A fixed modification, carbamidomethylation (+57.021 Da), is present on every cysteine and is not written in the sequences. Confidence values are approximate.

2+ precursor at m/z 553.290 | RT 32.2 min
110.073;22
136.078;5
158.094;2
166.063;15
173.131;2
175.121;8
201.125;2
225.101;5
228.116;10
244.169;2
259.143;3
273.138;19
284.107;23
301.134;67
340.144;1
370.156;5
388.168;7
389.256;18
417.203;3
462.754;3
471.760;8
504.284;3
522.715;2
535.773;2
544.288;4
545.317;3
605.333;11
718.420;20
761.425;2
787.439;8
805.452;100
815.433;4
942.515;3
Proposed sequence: YHSLTDLTR 99%
PTMs: none | Elemental formula: C48H76N14O16 | Bonds covered: 7 of 8 | Protein: Stromelysin-1 (MMP3, P08254) | Residues: 240-248 | Measured neutral mass: 1104.565 Da | Order not fixed by the main ion series: L7-T8
Fragment matches: y1 = 175.121 | y3 = 389.256 | y4 = 504.284 | y5 = 605.333 | y6 = 718.420 | y7 = 805.452 | y8 = 942.515 | y8(2+) = 471.760 | b2 = 301.134 | b3 = 388.168 | y1-NH3 = 158.094 | y2-NH3 = 259.143 | y7-H2O = 787.439 | y8-H2O(2+) = 462.754 | b3-H2O = 370.156 | a2 = 273.138 | parent-H2O(2+) = 544.288 | int(SL-CO) = 173.131 | int(SL) = 201.125 | int(HS) = 225.101 | int(SLTD) = 417.203 | immonium H = 110.073 | immonium Y = 136.078

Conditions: The sample was taken from Homo sapiens. Fragmentation was done with HCD.